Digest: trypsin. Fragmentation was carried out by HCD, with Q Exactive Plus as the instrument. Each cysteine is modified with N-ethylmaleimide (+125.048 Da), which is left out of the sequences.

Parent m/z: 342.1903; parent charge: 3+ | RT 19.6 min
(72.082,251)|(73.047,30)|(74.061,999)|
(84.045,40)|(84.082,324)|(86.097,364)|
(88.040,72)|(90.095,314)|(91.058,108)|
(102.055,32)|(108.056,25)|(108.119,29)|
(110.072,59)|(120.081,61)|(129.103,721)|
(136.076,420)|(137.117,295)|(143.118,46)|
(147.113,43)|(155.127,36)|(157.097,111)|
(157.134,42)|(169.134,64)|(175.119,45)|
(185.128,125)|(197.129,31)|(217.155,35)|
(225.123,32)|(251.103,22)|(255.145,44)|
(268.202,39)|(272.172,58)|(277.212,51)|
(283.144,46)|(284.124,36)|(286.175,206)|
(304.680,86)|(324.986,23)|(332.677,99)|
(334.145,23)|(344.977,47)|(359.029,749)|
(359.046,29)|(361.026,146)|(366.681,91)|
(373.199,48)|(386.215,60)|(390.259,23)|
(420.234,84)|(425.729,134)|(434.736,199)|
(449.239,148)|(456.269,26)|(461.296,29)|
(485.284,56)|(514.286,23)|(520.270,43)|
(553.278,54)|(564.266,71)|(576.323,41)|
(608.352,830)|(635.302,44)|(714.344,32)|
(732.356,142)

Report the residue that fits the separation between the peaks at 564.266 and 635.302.
The observed gap, 71.036, agrees with the residue mass of alanine (A), 71.037.

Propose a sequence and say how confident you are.
- GVK[Label:13C(6)15N(2)]PADYTR[Label:13C(6)15N(4)] [0.99]

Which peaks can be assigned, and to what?
72.082: imm V | 74.061: imm T | 88.040: imm D | 129.103: a2 | 136.076: imm Y | 157.097: b2 | 185.128: y1 | 225.123: y3^2+ | 284.124: int PAD | 286.175: y2 | 366.681: y6^2+ | 390.259: b4 | 420.234: int K[Label:13C(6)15N(2)]PAD | 425.729: y7-18^2+ | 434.736: y7^2+ | 449.239: y3 | 461.296: b5 | 564.266: y4 | 576.323: b6 | 635.302: y5 | 714.344: y6-18 | 732.356: y6

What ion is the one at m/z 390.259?
The m/z 390.259 peak is b4, meaning the first 4 residues (GVKP), charge 1+.

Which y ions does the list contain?
y1, y2, y3, y4, y5, y6 and y7.

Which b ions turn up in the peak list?
b2, b4, b5 and b6.

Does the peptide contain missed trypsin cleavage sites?
Missed cleavages: none.